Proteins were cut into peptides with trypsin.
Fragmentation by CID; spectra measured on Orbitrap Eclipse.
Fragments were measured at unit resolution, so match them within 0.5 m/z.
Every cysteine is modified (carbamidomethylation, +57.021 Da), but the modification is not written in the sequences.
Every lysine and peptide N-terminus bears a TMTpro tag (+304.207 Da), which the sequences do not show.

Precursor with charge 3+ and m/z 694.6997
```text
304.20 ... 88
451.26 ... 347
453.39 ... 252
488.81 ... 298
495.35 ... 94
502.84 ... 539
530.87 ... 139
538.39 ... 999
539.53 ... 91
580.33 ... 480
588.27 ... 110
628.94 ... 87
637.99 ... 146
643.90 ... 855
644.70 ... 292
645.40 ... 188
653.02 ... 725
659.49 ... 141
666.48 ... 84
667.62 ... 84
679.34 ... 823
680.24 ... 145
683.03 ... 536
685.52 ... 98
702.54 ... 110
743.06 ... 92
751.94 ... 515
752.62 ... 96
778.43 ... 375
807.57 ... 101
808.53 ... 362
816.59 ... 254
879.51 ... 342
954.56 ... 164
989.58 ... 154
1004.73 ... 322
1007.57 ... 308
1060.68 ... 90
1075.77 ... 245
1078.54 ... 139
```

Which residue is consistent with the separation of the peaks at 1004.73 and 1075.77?
Peak-to-peak difference 71.04; matches alanine (A), residue mass 71.04.

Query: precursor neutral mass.
The value is 2081.077 Da, the product of (m/z − 1.00728) and 3.

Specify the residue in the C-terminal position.
That is arginine (R).

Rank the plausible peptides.
IFEGGPVAQTVVEM[Oxidation]ER
Confidence: 0.99

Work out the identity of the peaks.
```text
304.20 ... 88 y2
451.26 ... 347 y3
453.39 ... 252 b6++
488.81 ... 298 unassigned
495.35 ... 94 y8-H2O++
502.84 ... 539 unassigned
530.87 ... 139 y9-H2O++
538.39 ... 999 b8++
539.53 ... 91 unassigned
580.33 ... 480 y4
588.27 ... 110 unassigned
628.94 ... 87 y11-H2O++
637.99 ... 146 y11++
643.90 ... 855 b10-H2O++
644.70 ... 292 unassigned
645.40 ... 188 unassigned
653.02 ... 725 b10++
659.49 ... 141 unassigned
666.48 ... 84 a3 or y12++
667.62 ... 84 unassigned
679.34 ... 823 y5
680.24 ... 145 y5 isotope
683.03 ... 536 unassigned
685.52 ... 98 unassigned
702.54 ... 110 b11++
743.06 ... 92 b12-H2O++
751.94 ... 515 b12++
752.62 ... 96 unassigned
778.43 ... 375 y6
807.57 ... 101 b13-H2O++
808.53 ... 362 b5
816.59 ... 254 b13++
879.51 ... 342 y7
954.56 ... 164 b15++
989.58 ... 154 y8-H2O
1004.73 ... 322 b7
1007.57 ... 308 y8
1060.68 ... 90 unassigned
1075.77 ... 245 b8
1078.54 ... 139 y9
```

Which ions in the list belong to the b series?
b5, b6, b7, b8, b10, b11, b12, b13 and b15.

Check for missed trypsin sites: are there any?
The peptide contains none.

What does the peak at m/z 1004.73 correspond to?
m/z: 1004.73 | Ion: b7 | Description: the first 7 residues (IFEGGPV), charge 1+